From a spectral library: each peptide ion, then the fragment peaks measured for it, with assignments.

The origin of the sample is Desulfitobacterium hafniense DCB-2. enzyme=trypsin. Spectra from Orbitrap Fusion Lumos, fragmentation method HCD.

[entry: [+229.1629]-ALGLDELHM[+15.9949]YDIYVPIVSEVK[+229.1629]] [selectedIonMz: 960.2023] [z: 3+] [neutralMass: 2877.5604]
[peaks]
(110.07 51) [immonium H]  (178.25 4)  (183.15 16) [internal PI-CO]  (211.15 15) [internal PI]  (221.11 6)  (230.17 25) [whole tag]  (251.15 3) [internal LH]  (273.21 4) [a1]  (283.11 2) [internal M[+15.9949]Y-CO]  (285.10 4) [internal HM[+15.9949]]
(301.21 10) [b1]  (310.22 8) [internal VPI]  (311.11 6) [internal M[+15.9949]Y]  (362.14 3)  (376.28 29) [y1]  (397.25 3) [internal PIVS]  (414.30 8) [b2]  (426.14 8) [internal M[+15.9949]YD]  (471.32 8) [b3]  (475.35 24) [y2]
(499.20 11)  (508.28 3)  (525.82 11)  (526.29 4) [internal PIVSE]  (539.81 44) [b8++]  (556.41 3) [a4]  (563.20 8) [internal HM[+15.9949]YD]  (581.33 20)  (584.40 9) [b4]  (604.39 11) [y3]
(612.28 3)  (613.33 21) [b9++]  (625.36 2) [internal PIVSEV]  (648.87 3)  (662.87 5)  (673.41 3) [y4-H2O]  (676.28 3)  (691.43 35) [y4]  (694.86 5) [b10++]  (699.43 45) [b5]
(711.37 3)  (720.38 64)  (743.37 3) [b11-H2O++]  (752.38 47) [b11++]  (762.92 8)  (776.92 4)  (790.49 25) [y5]  (794.92 6)  (800.48 12) [a6]  (808.92 7) [b12++]
(828.47 85) [b6]  (858.45 3)  (903.58 7) [y6]  (913.56 16) [a7]  (940.56 3)  (941.56 100) [b7]  (982.62 5) [y7-H2O]  (999.63 3)  (1000.63 88) [y7]  (1050.62 5) [a8]
(1078.62 12) [b8]  (1099.70 10) [y8]  (1262.77 6) [y9]  (1439.75 4) [b11-CH4SO]
Chance of being right: 99%

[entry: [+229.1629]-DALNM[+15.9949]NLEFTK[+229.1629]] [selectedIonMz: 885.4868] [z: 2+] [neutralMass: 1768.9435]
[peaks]
(173.15 6)  (176.16 6)  (178.25 20)  (186.15 6)  (188.16 10)  (198.09 7)  (230.17 100) [whole tag]  (247.20 6)  (248.18 6)  (273.21 26)
(317.20 6) [a1]  (345.20 84) [b1]  (376.28 52) [y1]  (388.24 43) [a2]  (416.24 89) [b2]  (477.33 41) [y2]  (501.33 29) [a3]  (529.32 57) [b3]  (546.35 5)  (598.34 16)
(615.37 31) [a4]  (624.40 58) [y3]  (643.37 65) [b4]  (726.40 24) [b5-CH4SO]  (735.43 7) [y4-H2O]  (753.44 39) [y4]  (769.41 12)  (786.44 11)  (807.45 30)  (809.45 5)
(812.45 11)  (817.97 45)  (818.45 6)  (831.98 6)  (840.45 39) [b6-CH4SO]  (844.48 9)  (844.97 25)  (853.49 99) [precursor-CH4SO++]  (866.52 19) [y5]  (877.97 6)
(904.45 9) [b6]  (920.54 5)  (925.54 10)  (953.53 25) [b7-CH4SO]  (963.54 7) [y6-NH3]  (977.56 6)  (980.57 25) [y6]  (1054.58 8)  (1063.60 26) [y7-CH4SO]  (1065.55 9)
(1082.58 35) [b8-CH4SO]  (1106.61 9)  (1160.62 6)  (1177.65 25) [y8-CH4SO]  (1201.65 6)  (1229.64 14) [b9-CH4SO]  (1290.73 13) [y9-CH4SO]  (1330.69 5) [b10-CH4SO]  (1361.77 12) [y10-CH4SO]  (1476.80 11)
(1530.81 6)  (1547.84 16)  (1548.83 18)  (1550.84 15)
Chance of being right: 99%

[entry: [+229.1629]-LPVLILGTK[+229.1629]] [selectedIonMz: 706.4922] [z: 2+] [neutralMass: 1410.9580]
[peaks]
(100.55 5)  (100.57 6)  (100.59 5)  (106.41 5)  (112.21 5)  (112.75 7)  (112.76 6)  (112.80 5)  (116.02 5)  (118.85 6)
(120.06 6)  (122.48 6)  (122.69 6)  (124.06 6)  (135.68 6)  (137.92 6)  (147.49 7)  (147.62 7)  (148.95 6)  (152.05 7)
(154.99 7)  (160.74 10)  (166.31 7)  (169.13 12)  (175.91 7)  (178.25 21)  (180.53 8)  (188.66 8)  (196.98 9)  (197.13 12)
(206.99 8)  (230.17 100) [whole tag]  (230.18 9)  (310.21 29) [internal PVL]  (315.26 44) [a1]  (343.05 8)  (343.26 59) [b1]  (354.39 12)  (376.28 23) [y1]  (381.84 10)
(399.72 9)  (409.90 9)  (423.30 10) [internal PVLI]  (483.66 11)  (534.35 29) [y3]  (572.45 11)  (591.43 9)  (647.43 15) [y4]  (652.46 23) [b4]  (741.70 10)
(760.52 18) [y5]  (765.55 12) [b5]  (873.60 14) [y6]  (1069.72 64) [y8]  (1113.33 9)  (1303.63 10)  (1329.27 9)
Chance of being right: 99%

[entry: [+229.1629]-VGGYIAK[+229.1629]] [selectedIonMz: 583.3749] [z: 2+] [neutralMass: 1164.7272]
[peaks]
(101.07 1)  (136.08 5) [immonium Y]  (173.15 3)  (175.16 2)  (176.16 4)  (178.25 2)  (186.15 4)  (188.16 8)  (218.15 2)  (229.17 1)
(230.17 100) [whole tag]  (274.16 4)  (278.12 4) [internal GGY]  (289.19 2)  (301.21 2)  (301.25 21) [a1]  (309.68 2)  (313.25 2)  (329.24 17) [b1]  (330.27 2)
(349.19 1)  (363.21 2)  (372.28 2)  (376.28 23) [y1]  (386.26 9) [b2]  (391.20 2) [internal GGYI]  (400.28 7)  (415.29 2) [a3]  (443.29 13) [b3]  (447.32 27) [y2]
(483.32 3)  (547.32 6)  (554.35 3)  (560.40 13) [y3]  (574.34 2)  (578.35 22) [a4]  (590.36 1)  (601.36 1)  (606.35 31) [b4]  (618.35 8)
(625.39 2)  (679.38 2)  (680.38 2)  (686.45 2)  (689.39 4)  (691.44 9) [a5]  (719.43 18) [b5]  (723.47 5) [y4]  (762.48 2) [a6]  (780.49 7) [y5]
(790.47 12) [b6]  (808.48 6)  (837.51 36) [y6]  (849.49 1)  (851.49 2)  (936.58 12)  (978.59 2)  (990.59 2)  (993.60 1)  (1007.62 36)
(1008.62 47)  (1010.63 21)  (1011.62 23)  (1047.62 1)
Chance of being right: 99%

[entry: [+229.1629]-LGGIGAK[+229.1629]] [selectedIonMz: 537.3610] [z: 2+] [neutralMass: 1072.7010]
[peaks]
(136.08 3)  (173.15 3)  (175.16 2)  (176.16 6)  (178.25 3)  (183.15 4)  (186.15 4)  (188.16 9)  (200.14 3)  (211.15 3)
(228.14 3) [internal GGI]  (229.17 2)  (229.19 2)  (230.17 100) [whole tag]  (299.17 2) [internal GIGA]  (310.21 2)  (315.26 23) [a1]  (329.18 2)  (343.26 26) [b1]  (344.22 2)
(360.28 2)  (376.28 29) [y1]  (429.31 5) [a3]  (433.30 9)  (443.32 2)  (445.30 3)  (457.30 28) [b3]  (458.28 2)  (468.28 2)  (471.32 6)
(486.33 2) [y3-H2O]  (487.31 4) [y3-NH3]  (504.34 20) [y3]  (509.26 3)  (514.32 2)  (528.34 7)  (528.85 6) [precursor-NH3++]  (542.39 12) [a4]  (544.37 3)  (546.39 4)
(570.39 10) [b4]  (587.41 2)  (603.41 9)  (613.43 4)  (617.42 11) [y4]  (627.41 3) [b5]  (641.42 4)  (657.46 2)  (670.45 4) [a6]  (698.45 12) [b6]
(713.46 3)  (714.44 8) [y6-NH3]  (716.46 10)  (731.47 30) [y6]  (742.44 3)  (756.52 2)  (759.46 2)  (844.55 18)  (885.44 2)  (898.57 7)
(901.57 4)  (915.59 51)  (916.59 64)  (919.60 32)
Chance of being right: 95%

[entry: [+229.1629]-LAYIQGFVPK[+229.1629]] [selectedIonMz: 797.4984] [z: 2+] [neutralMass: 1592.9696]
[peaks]
(120.08 4) [immonium F]  (136.08 3) [immonium Y]  (165.62 2)  (173.15 2)  (176.16 4)  (176.17 2)  (178.25 8)  (178.26 13)  (186.09 2) [internal QG]  (188.16 4)
(188.17 2)  (207.11 3)  (226.63 2)  (230.17 52) [whole tag]  (234.55 2)  (242.15 3) [internal IQ]  (245.17 2)  (284.98 2)  (288.79 2)  (315.21 3)
(315.26 17) [a1]  (318.22 2)  (333.16 6) [internal QGF]  (343.26 27) [b1]  (376.28 13) [y1]  (386.30 7) [a2]  (403.38 2)  (414.29 44) [b2]  (418.25 2)  (436.42 2)
(446.37 2)  (473.33 100) [y2]  (539.78 2)  (549.36 12) [a3]  (554.39 3) [y3-H2O]  (572.40 10) [y3]  (577.36 43) [b3]  (662.45 6) [a4]  (678.40 2)  (680.34 2)
(689.27 2)  (690.44 20) [b4]  (707.47 3)  (712.16 2)  (719.47 2) [y4]  (776.49 13) [y5]  (790.51 2) [a5]  (809.82 2)  (818.50 18) [b5]  (875.52 23) [b6]
(887.52 2) [y6-NH3]  (904.55 8) [y6]  (977.58 2)  (994.60 21) [a7]  (1017.63 5) [y7]  (1022.59 28) [b7]  (1078.47 2)  (1093.67 3) [a8]  (1121.66 14) [b8]  (1148.20 2)
(1180.70 3) [y8]  (1251.74 3) [y9]  (1435.85 4)  (1436.85 5)
Chance of being right: 99%